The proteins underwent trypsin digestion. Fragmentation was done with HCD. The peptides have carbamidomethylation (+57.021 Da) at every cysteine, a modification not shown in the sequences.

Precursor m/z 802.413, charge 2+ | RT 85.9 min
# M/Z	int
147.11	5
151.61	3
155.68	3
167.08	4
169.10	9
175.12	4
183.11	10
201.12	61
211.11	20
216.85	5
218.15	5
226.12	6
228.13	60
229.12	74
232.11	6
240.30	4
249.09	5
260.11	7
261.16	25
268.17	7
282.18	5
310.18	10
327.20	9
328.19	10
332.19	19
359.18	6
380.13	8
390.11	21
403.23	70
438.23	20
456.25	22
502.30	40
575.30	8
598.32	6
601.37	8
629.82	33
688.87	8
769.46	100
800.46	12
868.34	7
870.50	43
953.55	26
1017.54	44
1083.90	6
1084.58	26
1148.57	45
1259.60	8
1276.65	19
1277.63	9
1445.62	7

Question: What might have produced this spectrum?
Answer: EVVQMM[Oxidation]TPAVVAANK (almost certain)

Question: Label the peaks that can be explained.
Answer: y1 (147.11) | y2 (261.16) | y3 (332.19) | y4 (403.23) | y5 (502.30) | y6 (601.37) | y8 (769.46) | y9 (870.50) | y10 (1017.54) | y11 (1148.57) | y12 (1276.65) | b2 (229.12) | b3 (328.19) | b4 (456.25) | y11-CH4SO (1084.58) | y12-NH3 (1259.60) | y12-H2O^2 (629.82) | b2-H2O (211.11) | b3-H2O (310.18) | b4-H2O (438.23) | a2 (201.12) | int PA (169.10) | int VQ (228.13) | int QM-CO (232.11) | int M[Oxidation]T (249.09) | int QM (260.11) | int PAV (268.17) | int VVQ (327.20) | int VQM (359.18) | int MM[Oxidation]T (380.13)